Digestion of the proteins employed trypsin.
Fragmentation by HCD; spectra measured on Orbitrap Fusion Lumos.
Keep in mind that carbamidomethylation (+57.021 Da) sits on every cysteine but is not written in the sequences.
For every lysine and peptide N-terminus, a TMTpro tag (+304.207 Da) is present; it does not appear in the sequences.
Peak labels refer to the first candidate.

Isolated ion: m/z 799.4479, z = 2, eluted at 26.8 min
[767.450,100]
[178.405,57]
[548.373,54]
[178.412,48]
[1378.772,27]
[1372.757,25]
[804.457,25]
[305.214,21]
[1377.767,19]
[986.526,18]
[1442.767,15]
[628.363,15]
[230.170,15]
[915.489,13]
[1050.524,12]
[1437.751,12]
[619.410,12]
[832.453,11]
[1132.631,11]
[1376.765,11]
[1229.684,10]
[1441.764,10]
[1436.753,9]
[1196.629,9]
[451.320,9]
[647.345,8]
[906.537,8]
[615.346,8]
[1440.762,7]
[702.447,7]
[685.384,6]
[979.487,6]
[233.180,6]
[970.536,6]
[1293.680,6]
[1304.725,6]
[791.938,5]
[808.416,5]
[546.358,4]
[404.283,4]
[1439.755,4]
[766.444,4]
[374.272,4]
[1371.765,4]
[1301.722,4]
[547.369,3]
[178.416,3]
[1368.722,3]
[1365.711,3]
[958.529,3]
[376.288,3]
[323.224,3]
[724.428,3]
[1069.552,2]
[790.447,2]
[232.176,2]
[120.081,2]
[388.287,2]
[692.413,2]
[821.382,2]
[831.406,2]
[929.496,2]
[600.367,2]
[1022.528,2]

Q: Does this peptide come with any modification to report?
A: Yes, specifically oxidation on M6.

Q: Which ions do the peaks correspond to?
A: 451.320 = y1+; 548.373 = y2+; 619.410 = y3+; 766.444 = y4+; 970.536 = y6+; 1196.629 = y8+; 628.363 = b3+; 685.384 = b4+; 832.453 = b5+; 979.487 = b6+; 1050.524 = b7+; 702.447 = y4-CH4SO+; 906.537 = y6-CH4SO+; 1132.631 = y8-CH4SO+; 915.489 = b6-CH4SO+; 986.526 = b7-CH4SO+; 374.272 = a1+; 600.367 = a3+; 804.457 = a5+; 1022.528 = a7+; 767.450 = precursor-CH4SO++; 790.447 = precursor-H2O++; 120.081 = imm. F; 305.214 = whole tag

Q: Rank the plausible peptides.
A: PPEGFM[Oxidation]APK (very high, 99%)

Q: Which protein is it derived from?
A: Bifunctional 3'-phosphoadenosine 5'-phosphosulfate synthase 1 (PAPSS1, O43252), residues 601 to 609.

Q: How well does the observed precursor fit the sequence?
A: Calculated m/z: 799.4488; error: -1.2 ppm.